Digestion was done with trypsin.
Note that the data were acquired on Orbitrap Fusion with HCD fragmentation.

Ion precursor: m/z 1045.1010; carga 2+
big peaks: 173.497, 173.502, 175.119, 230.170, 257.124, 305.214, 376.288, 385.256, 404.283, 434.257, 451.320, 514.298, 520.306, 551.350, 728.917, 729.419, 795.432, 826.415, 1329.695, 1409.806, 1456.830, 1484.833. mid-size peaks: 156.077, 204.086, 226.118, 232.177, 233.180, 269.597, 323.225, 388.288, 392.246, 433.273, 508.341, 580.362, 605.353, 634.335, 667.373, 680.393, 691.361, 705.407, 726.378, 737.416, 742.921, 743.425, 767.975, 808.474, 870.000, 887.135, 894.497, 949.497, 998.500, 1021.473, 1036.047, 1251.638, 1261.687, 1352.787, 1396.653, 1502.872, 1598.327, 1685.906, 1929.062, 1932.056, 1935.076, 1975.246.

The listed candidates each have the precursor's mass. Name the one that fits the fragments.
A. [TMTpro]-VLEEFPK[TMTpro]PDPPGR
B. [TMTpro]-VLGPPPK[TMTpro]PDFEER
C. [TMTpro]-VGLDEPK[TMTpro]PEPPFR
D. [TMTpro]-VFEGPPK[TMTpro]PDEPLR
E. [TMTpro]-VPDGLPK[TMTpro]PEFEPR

Best fit: D
Ion matches (b and y): 3 for A, 3 for B, 3 for C, 12 for D and 4 for E.

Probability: 99%
Peak identities: 175.119: y1 +R, 385.256: y3 +PL, 514.298: y4 +E, 726.378: y6 +PD, 1352.787: y9 +PPK[TMTpro], 1409.806: y10 +G, 705.407: y10^2, 1685.906: y12 +FE, 404.283: b1 +[TMTpro]-V, 551.350: b2 +F, 680.393: b3 +E, 737.416: b4 +G, 376.288: a1, 305.214: intact tag